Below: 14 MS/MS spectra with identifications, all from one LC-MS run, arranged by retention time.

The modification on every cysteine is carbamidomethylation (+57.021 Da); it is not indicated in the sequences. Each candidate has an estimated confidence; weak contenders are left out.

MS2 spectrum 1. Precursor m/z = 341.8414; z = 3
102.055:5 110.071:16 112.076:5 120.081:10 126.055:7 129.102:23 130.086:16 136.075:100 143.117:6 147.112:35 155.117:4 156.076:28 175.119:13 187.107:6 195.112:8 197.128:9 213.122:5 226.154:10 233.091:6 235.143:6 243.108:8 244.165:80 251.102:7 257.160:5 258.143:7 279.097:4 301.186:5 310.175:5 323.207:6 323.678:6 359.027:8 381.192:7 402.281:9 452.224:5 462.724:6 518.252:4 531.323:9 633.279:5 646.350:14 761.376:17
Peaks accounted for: immonium E (102.055), y1-H2O (129.102), y1-NH3 (130.086), immonium Y (136.075), y1 (147.112), a2 (235.143), internal YD-CO (251.102), y4-H2O²⁺ (257.160), internal YD (279.097), y5²⁺ (323.678), y6²⁺ (381.192), y3 (402.281), y7²⁺ (462.724), y4 (531.323), y5 (646.350), y6 (761.376)
Candidate: VYDDEVRK (firm)
Bond coverage: 6 of 7; Precursor neutral mass: 1022.502 Da

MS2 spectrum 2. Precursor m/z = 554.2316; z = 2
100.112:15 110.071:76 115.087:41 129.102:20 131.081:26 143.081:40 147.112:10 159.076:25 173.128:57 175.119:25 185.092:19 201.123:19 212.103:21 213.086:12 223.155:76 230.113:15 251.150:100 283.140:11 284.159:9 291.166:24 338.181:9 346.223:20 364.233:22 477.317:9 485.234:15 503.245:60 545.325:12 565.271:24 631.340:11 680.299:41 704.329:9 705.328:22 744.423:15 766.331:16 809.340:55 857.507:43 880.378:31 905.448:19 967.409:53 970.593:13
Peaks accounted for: y1 (175.119), a2 (185.092), b2 (213.086), y7 (766.331)
Candidate: DPEGTAACMR (good)
Bond coverage: 3 of 9; Precursor neutral mass: 1106.449 Da

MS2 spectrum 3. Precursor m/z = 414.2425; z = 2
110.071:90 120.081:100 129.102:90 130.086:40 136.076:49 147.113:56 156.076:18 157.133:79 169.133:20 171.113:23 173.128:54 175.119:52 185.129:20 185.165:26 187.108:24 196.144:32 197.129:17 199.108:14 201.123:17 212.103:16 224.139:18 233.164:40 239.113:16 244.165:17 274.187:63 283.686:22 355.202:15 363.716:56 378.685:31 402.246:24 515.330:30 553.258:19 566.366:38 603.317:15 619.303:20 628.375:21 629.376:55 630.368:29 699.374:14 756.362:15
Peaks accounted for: a2 (171.113), y1 (175.119), b2 (199.108), y2 (274.187), y6-NH3²⁺ (355.202), y6²⁺ (363.716), y3 (402.246), y4 (515.330), y5 (629.376)
Candidate: TPNIQVR (firm)
Bond coverage: 6 of 6; Precursor neutral mass: 826.470 Da

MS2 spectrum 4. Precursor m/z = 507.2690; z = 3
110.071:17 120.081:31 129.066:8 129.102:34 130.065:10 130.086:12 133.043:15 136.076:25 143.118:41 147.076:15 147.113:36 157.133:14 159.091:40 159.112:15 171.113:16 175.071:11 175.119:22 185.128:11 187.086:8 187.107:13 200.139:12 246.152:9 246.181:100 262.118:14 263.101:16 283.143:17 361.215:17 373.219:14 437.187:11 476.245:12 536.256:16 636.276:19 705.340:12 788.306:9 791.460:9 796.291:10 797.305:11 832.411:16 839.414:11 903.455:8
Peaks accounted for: immonium H (110.071), a2 (143.118), b2 (171.113), y1 (175.119), y3 (373.219), y7 (791.460)
Candidate: AVSVEENPHAIPTR (good)
Bond coverage: 4 of 13; Precursor neutral mass: 1518.785 Da
Likely interfering peptide: GHNGAVWCCDVSR [z=3] - b5 (437.187), y4 (476.245), b6 (536.256), y5 (636.276)

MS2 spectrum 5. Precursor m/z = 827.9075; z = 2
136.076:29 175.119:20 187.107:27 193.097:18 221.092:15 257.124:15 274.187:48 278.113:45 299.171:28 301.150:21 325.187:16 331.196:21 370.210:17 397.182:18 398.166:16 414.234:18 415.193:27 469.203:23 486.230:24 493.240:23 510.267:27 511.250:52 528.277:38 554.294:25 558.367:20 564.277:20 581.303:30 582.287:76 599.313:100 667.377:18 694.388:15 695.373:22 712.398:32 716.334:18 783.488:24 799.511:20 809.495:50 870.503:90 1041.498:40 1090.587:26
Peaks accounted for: immonium Y (136.076), a2 (193.097), b2 (221.092), b3 (278.113), internal QGI (299.171), y8 (870.503), y10 (1090.587)
Candidate: GYGASEGYPSQQGIIK (good)
Bond coverage: 4 of 15; Precursor neutral mass: 1653.800 Da

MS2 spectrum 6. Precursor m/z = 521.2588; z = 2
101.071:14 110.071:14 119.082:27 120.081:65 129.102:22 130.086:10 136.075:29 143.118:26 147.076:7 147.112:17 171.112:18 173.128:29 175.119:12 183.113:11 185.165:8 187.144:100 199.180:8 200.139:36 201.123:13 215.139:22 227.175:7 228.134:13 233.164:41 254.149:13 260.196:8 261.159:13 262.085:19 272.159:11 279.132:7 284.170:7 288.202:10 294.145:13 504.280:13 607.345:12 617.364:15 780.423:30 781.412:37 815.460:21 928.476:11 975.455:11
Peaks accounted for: immonium Y (136.075), y1 (175.119), b2 (262.085), y2 (288.202), y4 (504.280), y5 (617.364), y6 (780.423)
Candidate: TCYLSELR (good)
Bond coverage: 5 of 7; Precursor neutral mass: 1040.503 Da

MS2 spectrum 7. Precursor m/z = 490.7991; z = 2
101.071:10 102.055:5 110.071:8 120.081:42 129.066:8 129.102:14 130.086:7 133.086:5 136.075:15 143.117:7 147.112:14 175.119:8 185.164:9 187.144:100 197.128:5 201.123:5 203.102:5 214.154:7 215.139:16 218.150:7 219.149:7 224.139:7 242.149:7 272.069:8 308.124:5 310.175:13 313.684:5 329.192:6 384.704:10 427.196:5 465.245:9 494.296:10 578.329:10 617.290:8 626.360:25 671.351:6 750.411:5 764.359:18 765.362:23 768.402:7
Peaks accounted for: a1 (101.071), y1 (175.119), a2 (214.154), b2-H2O (224.139), b2 (242.149), y6²⁺ (313.684), b6-H2O (578.329), y6 (626.360)
Candidate: QLIPGSPLR (good)
Bond coverage: 3 of 8; Precursor neutral mass: 979.584 Da

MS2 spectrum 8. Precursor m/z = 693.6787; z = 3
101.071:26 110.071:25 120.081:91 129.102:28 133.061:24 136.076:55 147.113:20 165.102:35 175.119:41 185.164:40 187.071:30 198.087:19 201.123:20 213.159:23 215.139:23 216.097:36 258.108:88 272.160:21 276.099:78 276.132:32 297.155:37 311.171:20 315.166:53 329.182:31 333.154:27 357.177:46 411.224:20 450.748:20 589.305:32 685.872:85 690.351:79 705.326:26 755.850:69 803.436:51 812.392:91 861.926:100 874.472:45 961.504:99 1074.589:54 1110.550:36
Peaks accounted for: immonium Y (136.076), y1 (175.119), b2 (187.071), b3 (258.108), y5-H2O²⁺ (315.166), a4 (329.182), b4 (357.177), y7²⁺ (450.748), y11²⁺ (705.326), y12²⁺ (755.850), y13²⁺ (812.392), y14²⁺ (861.926)
Candidate: ADAVVLTYACDRPETLER (good)
Bond coverage: 8 of 17; Precursor neutral mass: 2078.014 Da

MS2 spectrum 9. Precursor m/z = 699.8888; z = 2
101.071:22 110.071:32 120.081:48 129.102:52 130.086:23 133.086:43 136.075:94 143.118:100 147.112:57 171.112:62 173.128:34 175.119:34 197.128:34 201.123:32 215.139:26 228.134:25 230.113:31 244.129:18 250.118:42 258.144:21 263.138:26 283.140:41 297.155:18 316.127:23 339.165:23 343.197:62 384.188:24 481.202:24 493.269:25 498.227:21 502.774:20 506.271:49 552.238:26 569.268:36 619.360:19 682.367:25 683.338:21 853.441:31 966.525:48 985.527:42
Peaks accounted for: immonium H (110.071), immonium Y (136.075), a2 (173.128), y1 (175.119), b2 (201.123), y4 (506.271), y5 (619.360)
Candidate: ISLSEHLIPAYR (good)
Bond coverage: 4 of 11; Precursor neutral mass: 1397.763 Da

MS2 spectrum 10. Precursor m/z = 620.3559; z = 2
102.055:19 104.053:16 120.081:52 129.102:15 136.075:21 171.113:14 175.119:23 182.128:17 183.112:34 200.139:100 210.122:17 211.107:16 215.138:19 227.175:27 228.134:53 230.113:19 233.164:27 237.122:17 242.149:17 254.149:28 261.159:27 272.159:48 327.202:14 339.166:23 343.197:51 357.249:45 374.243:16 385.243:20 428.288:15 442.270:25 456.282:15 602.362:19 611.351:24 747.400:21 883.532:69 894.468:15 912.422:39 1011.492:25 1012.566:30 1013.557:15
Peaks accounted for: immonium E (102.055), y1 (175.119), a2 (200.139), b2-H2O (210.122), b2-NH3 (211.107), b2 (228.134), b3-H2O (339.166), y8²⁺ (442.270), y5 (602.362), prec-H2O²⁺ (611.351), y8 (883.532), y9 (1012.566)
Candidate: QVEPALNSILR (good)
Bond coverage: 4 of 10; Precursor neutral mass: 1238.697 Da

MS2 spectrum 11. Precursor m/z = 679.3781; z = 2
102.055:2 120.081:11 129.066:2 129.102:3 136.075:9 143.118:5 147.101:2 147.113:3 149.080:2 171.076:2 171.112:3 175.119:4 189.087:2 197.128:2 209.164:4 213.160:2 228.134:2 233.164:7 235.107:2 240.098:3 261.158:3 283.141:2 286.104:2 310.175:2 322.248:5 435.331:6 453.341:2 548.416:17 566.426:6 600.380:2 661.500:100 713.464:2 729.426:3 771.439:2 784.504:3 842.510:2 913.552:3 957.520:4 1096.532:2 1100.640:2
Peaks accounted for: a1 (102.055), y1 (175.119), b2-H2O (240.098), y5 (600.380), y6 (713.464), y7 (784.504), y10 (1100.640)
Candidate: EQSTQAILQALR (good)
Bond coverage: 5 of 11; Precursor neutral mass: 1356.742 Da

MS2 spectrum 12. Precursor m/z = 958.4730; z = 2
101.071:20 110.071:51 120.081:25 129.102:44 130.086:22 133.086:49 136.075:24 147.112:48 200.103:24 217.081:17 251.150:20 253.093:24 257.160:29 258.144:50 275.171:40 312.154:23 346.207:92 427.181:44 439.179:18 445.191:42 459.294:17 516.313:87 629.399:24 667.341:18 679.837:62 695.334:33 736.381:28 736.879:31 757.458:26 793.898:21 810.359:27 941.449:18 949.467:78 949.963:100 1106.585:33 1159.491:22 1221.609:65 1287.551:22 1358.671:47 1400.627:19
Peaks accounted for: immonium Q (101.071), immonium H (110.071), immonium F (120.081), y1-H2O (129.102), y1-NH3 (130.086), y1 (147.112), internal AQ (200.103), b2 (217.081), internal LH (251.150), internal HD (253.093), y2-H2O (257.160), y2-NH3 (258.144), y2 (275.171), b3-H2O (312.154), y3 (346.207), b4-H2O (427.181), b4 (445.191), y4 (459.294), y5 (516.313), y6 (629.399), a6 (667.341), y12²⁺ (679.837), b6 (695.334), y13²⁺ (736.381), y13²⁺ 13C (736.879), y7 (757.458), y14²⁺ (793.898), b7 (810.359), prec-H2O²⁺ (949.467), prec-NH3²⁺ (949.963), y10 (1106.585), b10 (1159.491), y11 (1221.609), b11 (1287.551), y12 (1358.671), b12 (1400.627)
Candidate: ESIDLHDSFDQIGLAQK (firm)
Bond coverage: 13 of 16; Precursor neutral mass: 1914.931 Da

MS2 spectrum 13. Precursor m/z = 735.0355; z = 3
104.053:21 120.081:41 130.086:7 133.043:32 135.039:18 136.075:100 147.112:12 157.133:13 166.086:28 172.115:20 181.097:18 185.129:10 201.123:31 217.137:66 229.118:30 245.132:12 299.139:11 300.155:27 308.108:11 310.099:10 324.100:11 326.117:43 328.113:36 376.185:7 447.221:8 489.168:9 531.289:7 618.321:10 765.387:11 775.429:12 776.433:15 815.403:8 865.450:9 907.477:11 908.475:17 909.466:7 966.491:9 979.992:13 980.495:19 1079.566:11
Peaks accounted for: immonium M (104.053), y1-NH3 (130.086), immonium Y (136.075), y1 (147.112), a2 (217.137), b2 (245.132), internal DAL (300.155), y10-H2O²⁺ (531.289), b15²⁺ (815.403), y8 (865.450), y9 (966.491), y18²⁺ (979.992), y18²⁺ 13C (980.495), y10 (1079.566)
Candidate: MLDDLNTAHILTGAYQDALK (good)
Bond coverage: 6 of 19; Precursor neutral mass: 2202.085 Da

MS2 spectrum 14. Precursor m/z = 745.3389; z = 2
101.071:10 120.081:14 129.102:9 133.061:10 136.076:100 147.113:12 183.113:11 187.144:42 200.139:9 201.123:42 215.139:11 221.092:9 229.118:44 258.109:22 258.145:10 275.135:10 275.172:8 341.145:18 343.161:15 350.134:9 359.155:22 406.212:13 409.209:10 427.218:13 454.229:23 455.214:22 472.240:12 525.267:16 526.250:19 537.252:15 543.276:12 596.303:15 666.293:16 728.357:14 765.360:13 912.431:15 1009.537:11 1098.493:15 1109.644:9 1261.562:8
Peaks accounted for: immonium Q (101.071), immonium F (120.081), y1-H2O (129.102), immonium Y (136.076), y1 (147.113), a2 (201.123), internal YG (221.092), b2 (229.118), y2-NH3 (258.145), y2 (275.172), internal YGE (350.134), y3 (406.212), y4 (537.252), y5 (666.293), y6 (765.360), y7 (912.431), y9 (1098.493), y10 (1261.562)
Candidate: IDYGEFVEMMQK (firm)
Bond coverage: 9 of 11; Precursor neutral mass: 1488.663 Da

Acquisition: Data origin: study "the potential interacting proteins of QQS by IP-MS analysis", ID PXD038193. Biological source: Arabidopsis thaliana. Conditions of this sample: material: anthers; time: flower stage 12-15; genotype: QQS overexpression (35S:QQS-Flag); extract: anti-FLAG immunoprecipitation. Proteolytic enzyme: trypsin. Run on LTQ, fragmented with HCD.